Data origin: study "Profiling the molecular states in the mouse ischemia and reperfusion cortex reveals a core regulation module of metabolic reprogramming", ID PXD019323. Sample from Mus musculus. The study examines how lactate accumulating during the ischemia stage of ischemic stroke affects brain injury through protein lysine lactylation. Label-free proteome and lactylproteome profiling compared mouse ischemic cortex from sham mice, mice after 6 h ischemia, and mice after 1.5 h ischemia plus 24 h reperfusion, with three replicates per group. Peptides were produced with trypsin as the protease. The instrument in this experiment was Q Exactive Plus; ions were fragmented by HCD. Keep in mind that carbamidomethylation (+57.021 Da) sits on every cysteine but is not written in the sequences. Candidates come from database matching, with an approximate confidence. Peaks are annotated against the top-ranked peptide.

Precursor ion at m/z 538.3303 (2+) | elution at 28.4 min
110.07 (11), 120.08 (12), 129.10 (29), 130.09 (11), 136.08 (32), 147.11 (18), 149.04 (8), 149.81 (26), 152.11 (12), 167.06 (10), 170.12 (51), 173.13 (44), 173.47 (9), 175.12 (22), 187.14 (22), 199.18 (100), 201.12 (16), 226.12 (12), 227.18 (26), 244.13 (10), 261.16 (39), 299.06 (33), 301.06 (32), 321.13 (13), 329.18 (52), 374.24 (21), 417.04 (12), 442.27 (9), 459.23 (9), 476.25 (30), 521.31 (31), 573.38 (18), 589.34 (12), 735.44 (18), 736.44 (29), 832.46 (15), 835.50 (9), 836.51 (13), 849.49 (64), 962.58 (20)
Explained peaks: 147.11 y1 +K; 261.16 y2 +N; 374.24 y3 +L; 521.31 y4 +F; 735.44 y5 +K(hib); 849.49 y6 +N; 962.58 y7 +L; 227.18 b2 +LL; 129.10 y1-H2O; 130.09 y1-NH3; 244.13 y2-NH3; 832.46 y6-NH3; 199.18 a2; 442.27 internal LNK(hib); 476.25 internal NK(hib)F; 589.34 internal LNK(hib)F; 120.08 imm F
Best hit: LLNK(hib)FLNK [90%]
PTMs: hydroxyisobutyrylation on K4 | Mass error: +2.2 ppm | Intensity explained: 48% | Cleavages seen: 7 of 7 | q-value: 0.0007 | Measured neutral mass: 1074.646 Da